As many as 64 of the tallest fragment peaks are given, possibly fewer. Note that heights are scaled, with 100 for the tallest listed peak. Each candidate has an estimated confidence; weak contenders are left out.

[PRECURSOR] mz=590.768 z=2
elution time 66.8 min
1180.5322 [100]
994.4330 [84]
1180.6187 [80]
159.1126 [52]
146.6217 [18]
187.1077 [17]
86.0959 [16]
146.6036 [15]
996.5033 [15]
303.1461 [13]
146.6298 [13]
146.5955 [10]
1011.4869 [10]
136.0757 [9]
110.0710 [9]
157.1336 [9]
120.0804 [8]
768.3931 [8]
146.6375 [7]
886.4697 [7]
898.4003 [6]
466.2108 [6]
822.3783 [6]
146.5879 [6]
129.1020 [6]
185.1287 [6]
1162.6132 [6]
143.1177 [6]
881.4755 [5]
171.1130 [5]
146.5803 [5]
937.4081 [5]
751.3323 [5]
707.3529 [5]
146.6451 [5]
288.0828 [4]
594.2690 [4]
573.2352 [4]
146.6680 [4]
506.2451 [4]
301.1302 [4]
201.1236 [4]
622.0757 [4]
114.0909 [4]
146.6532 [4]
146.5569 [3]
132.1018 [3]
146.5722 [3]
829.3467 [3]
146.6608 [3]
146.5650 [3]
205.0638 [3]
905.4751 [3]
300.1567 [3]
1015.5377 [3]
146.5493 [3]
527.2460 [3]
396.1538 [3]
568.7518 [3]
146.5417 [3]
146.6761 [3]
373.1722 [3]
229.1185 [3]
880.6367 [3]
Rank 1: SVGDDLQYHF (prob. 99%)
PTMs: none; Formula: C53H73N13O18; Theoretical neutral mass: 1179.5197 Da; Share of listed intensity explained: 50%; Bond coverage: 7 of 9; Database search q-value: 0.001; Protein's organism: Homo sapiens; Neutral mass: 1179.521 Da; Residues whose order the peaks leave open: S1-V2, H9-F10
Labelled peaks:
303.1461 y2
466.2108 y3
594.2690 y4
707.3529 y5
822.3783 y6
937.4081 y7
994.4330 y8
187.1077 b2
159.1126 a2
1180.5322 parent
288.0828 internal GDD
86.0959 immonium L/I
110.0710 immonium H
120.0804 immonium F
136.0757 immonium Y

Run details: The analysed material came from Homo sapiens. HLA-I complexes from SK-N-MC/HLA-A*02:01 cells were immunoprecipitated (bb7.2 then w6/32) and acid-eluted. Peptides were fractionated on monolithic C18 RP-HPLC into pools, then analysed label-free on an Orbitrap Fusion. No enzymatic digestion preceded the measurement of these peptides. Source instrument: Orbitrap Fusion.